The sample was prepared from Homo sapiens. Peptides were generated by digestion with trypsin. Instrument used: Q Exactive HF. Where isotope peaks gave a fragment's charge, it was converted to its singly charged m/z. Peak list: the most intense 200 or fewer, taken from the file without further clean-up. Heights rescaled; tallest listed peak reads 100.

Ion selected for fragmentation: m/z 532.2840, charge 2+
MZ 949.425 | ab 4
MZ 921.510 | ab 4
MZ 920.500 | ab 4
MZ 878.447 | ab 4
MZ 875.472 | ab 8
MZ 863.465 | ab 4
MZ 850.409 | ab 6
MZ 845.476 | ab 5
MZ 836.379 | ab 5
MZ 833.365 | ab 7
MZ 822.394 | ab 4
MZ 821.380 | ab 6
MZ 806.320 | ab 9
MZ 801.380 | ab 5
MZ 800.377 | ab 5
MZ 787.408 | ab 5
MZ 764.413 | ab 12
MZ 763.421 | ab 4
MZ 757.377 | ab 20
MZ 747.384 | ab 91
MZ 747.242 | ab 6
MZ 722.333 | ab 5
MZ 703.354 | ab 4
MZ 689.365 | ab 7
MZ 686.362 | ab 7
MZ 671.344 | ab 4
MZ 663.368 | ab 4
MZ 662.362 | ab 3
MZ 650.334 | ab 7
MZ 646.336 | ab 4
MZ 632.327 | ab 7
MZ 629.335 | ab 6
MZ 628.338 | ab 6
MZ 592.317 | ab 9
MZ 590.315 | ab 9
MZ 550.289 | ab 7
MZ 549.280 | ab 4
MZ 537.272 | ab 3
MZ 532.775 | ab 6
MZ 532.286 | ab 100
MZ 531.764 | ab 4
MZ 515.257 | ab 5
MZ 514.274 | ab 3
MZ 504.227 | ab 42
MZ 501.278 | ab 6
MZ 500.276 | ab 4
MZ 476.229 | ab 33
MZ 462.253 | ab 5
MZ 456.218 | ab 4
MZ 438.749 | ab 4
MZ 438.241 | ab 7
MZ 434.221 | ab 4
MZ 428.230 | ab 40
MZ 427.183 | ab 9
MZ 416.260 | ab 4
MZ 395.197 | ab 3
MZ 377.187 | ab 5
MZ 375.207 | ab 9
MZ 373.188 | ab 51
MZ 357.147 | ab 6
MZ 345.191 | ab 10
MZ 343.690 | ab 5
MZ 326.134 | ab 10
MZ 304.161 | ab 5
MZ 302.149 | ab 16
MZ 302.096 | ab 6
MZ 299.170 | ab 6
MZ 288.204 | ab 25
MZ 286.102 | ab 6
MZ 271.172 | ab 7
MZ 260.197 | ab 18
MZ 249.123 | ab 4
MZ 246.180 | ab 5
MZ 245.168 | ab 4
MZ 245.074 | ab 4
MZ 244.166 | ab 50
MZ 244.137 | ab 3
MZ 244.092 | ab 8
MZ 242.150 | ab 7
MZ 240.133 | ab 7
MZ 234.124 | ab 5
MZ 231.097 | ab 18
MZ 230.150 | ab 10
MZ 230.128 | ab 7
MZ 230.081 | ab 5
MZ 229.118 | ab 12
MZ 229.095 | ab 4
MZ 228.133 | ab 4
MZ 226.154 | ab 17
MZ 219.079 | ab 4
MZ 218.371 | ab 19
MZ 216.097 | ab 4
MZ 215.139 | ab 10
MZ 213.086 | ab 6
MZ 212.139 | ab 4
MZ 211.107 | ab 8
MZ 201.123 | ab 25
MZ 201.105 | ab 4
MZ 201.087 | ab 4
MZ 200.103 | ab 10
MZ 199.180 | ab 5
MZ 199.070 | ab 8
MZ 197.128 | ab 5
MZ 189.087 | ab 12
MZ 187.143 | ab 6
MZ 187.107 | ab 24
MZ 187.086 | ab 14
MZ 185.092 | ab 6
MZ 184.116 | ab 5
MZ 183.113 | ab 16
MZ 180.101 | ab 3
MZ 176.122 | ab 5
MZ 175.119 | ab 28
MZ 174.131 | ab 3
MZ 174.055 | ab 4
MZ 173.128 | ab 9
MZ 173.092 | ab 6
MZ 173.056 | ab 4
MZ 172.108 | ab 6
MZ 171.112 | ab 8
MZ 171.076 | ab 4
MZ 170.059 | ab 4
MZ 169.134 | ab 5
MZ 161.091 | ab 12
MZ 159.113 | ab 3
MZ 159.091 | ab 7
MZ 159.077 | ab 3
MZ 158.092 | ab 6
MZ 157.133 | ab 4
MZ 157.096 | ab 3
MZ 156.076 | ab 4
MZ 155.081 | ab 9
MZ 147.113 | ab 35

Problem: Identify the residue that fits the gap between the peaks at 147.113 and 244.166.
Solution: The interval measures 97.053 and matches proline (P), residue mass 97.053.

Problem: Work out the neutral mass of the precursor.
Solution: The calculation (m/z − 1.00728) × 2 returns 1062.553 Da.

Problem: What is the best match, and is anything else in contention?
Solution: STKPGFAMPK (firm)

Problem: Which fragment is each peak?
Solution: 147.113 y1, 161.091 a2, 171.076 b2-18, 189.087 b2, 226.154 y2-18, 244.166 y2, 245.168 y2 isotope, 299.170 b3-18, 302.149 int(PGF), 345.191 b7^2+, 373.188 int(PGFA), 375.207 y3, 428.230 y4-18, 438.241 y8^2+, 504.227 int(PGFAM), 532.286 p^2+, 650.334 y6, 671.344 b7-18, 689.365 b7, 747.384 y7, 875.472 y8